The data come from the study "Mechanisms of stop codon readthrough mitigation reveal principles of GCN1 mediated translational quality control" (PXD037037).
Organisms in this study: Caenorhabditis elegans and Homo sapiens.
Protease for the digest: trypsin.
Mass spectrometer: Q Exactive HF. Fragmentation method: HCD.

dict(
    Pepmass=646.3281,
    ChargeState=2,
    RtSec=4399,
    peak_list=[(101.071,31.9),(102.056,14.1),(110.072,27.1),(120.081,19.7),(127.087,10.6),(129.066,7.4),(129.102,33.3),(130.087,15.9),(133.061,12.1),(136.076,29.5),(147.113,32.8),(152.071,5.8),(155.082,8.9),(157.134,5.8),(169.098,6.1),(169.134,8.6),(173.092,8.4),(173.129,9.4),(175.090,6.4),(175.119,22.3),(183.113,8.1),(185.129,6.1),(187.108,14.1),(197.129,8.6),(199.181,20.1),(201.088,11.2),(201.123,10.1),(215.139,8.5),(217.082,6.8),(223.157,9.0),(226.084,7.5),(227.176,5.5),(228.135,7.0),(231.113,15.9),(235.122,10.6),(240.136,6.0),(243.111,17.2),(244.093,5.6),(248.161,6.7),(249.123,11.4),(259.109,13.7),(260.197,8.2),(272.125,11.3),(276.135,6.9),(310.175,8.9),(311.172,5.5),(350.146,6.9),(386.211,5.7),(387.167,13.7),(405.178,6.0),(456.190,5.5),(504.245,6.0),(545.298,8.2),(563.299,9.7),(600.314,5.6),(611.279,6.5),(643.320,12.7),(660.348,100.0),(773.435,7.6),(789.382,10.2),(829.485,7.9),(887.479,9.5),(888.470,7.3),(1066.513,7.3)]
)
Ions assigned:
101.071: Q immonium
102.056: a1
120.081: F immonium
136.076: Y immonium
175.119: y1
249.123: a2
259.109: b2-H2O
387.167: b3-H2O
405.178: b3
563.299: y4
643.320: y5-NH3
660.348: y5
773.435: y6
887.479: y7
Candidate sequences:
1. EFQNIPPYQR [99%]
Chemical formula: C59H86N16O17
Monoisotopic mass: 1290.6357 Da
Precursor mass error: +4.6 ppm
Share of listed intensity explained: 38%
Backbone bonds with an ion: 5 of 9
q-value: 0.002
Precursor neutral mass: 1290.642 Da